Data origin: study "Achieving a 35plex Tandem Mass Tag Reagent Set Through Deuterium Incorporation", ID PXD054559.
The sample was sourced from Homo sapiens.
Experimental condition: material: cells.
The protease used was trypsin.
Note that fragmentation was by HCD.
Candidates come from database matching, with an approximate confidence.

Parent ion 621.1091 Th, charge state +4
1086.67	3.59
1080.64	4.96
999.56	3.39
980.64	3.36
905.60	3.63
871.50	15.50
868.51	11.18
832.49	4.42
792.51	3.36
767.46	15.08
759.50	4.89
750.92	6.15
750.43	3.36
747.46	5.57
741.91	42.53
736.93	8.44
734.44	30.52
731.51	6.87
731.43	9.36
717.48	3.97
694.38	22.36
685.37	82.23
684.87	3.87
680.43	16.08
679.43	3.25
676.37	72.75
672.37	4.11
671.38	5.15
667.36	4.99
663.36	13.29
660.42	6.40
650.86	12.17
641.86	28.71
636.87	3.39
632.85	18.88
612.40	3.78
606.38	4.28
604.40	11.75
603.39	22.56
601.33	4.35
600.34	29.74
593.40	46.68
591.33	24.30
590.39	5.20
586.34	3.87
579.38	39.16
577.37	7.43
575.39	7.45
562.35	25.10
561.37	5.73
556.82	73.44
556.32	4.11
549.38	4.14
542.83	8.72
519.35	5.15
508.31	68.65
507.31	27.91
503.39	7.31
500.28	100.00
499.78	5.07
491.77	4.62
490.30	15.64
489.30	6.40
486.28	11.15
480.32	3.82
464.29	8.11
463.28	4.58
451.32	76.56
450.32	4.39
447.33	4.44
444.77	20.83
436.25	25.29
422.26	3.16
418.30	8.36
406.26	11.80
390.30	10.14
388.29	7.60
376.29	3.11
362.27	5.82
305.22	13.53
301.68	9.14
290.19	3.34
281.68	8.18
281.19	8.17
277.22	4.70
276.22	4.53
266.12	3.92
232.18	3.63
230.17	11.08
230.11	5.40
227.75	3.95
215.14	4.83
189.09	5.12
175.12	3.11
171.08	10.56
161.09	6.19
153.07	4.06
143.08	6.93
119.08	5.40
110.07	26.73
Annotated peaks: {"y1": 451.32, "y2": 579.38, "y2 2+": 290.19, "y3": 680.43, "y4": 767.46, "y5": 868.51, "b1": 406.26, "b2": 519.35, "b3": 606.38, "b4": 734.44, "b5": 871.50, "b5 2+": 436.25, "b6": 999.56, "b6 2+": 500.28, "b7 2+": 556.82, "b8 2+": 600.34, "b9 2+": 650.86, "b10 2+": 694.38, "b11 2+": 750.92, "y2-H2O": 561.37, "y2-NH3": 562.35, "y2-NH3 2+": 281.68, "y4-NH3": 750.43, "b6-NH3 2+": 491.77, "b8-H2O 2+": 591.33, "b9-H2O 2+": 641.86, "b10-H2O 2+": 685.37, "b11-H2O 2+": 741.91, "int(ST-CO)": 161.09, "int(ST-H2O)": 171.08, "int(ST)": 189.09, "int(IT)": 215.14, "int(TQ)": 230.11, "int(QH)": 266.12, "imm(H)": 110.07, "cleaved tag": 305.22}
Plausible peptides:
- [+304.2071]-TISQHQISTSIITSTQK[+304.2071], very high
Calculated mass: 2480.4095 Da; Precursor mass error: -0.9 ppm; Protein match: NADH-ubiquinone oxidoreductase chain 5 (MT-ND5, P03915); Protein positions: 565-581; Species: Homo sapiens